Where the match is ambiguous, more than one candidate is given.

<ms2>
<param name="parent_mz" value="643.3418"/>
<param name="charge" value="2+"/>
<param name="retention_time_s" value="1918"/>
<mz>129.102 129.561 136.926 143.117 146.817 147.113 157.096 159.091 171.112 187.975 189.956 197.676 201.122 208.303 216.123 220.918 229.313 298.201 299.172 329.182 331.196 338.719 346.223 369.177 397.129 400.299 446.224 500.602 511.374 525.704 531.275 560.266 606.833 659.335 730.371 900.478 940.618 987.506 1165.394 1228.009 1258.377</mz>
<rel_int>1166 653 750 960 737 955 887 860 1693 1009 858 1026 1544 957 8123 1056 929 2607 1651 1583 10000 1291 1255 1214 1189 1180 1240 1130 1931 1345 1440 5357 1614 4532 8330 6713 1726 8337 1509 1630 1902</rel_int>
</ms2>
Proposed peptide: LGQSGLAVNDPSK, probability 0.99
Modified residues: none; Chemical formula: C54H92N16O20; Monoisotopic mass: 1284.6674 Da; Backbone bonds with an ion: 9 of 12; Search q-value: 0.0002; Order taken from the database: L1-G2, G5-L6, P11-S12
Fragment assignments: 331.196 is y3 | 987.506 is y10 | 730.371 is y7 | 900.478 is y9 | 560.266 is y5 | 659.335 is y6 | 171.112 is b2 | 299.172 is b3 | 329.182 is internal SGLA | 446.224 is y4 | 369.177 is b4-NH3 | 129.102 is y1-H2O | 143.117 is a2 | 147.113 is y1

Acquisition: The sample originates from Candidatus Thiodictyon syntrophicum str. Cad16. Recorded for this sample: strain: Cad16T; genome: GCA_002813775.1; material: cells from in situ dialysis bag culture; medium: autotrophic Pfennig's medium II; setting: Lake Cadagno chemocline, in situ. The proteins were cleaved with trypsin. Fragmentation: HCD; instrument: Q Exactive.